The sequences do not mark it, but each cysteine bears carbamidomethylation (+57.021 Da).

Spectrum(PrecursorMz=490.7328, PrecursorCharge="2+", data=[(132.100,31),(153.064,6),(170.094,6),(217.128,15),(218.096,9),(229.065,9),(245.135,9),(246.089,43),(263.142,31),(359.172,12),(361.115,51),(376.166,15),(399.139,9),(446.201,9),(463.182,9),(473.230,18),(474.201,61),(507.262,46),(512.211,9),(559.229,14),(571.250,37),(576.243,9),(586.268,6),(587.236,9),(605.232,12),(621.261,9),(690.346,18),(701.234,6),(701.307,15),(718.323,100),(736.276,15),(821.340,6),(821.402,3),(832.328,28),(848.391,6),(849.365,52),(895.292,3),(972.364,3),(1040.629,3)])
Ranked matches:
  NMDLPFML, probability 0.99
Theoretical neutral mass: 979.4507 Da
Matched intensity: 70%
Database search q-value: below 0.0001
Order not fixed by the main ion series: N1-M2
What each peak is: 132.100 y1, 218.096 a2, 229.065 b2-NH3, 246.089 b2, 263.142 y2, 361.115 b3, 376.166 internal-PFM, 474.201 b4, 507.262 y4, 571.250 b5, 701.307 b6-NH3, 718.323 b6, 832.328 b7-NH3, 848.391 y7-H2O, 849.365 b7

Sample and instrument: The sample was prepared from Sus scrofa domesticus. Sample conditions: material: spermatozoa. The protease here was trypsin. For these measurements the instrument was TripleTOF 5600.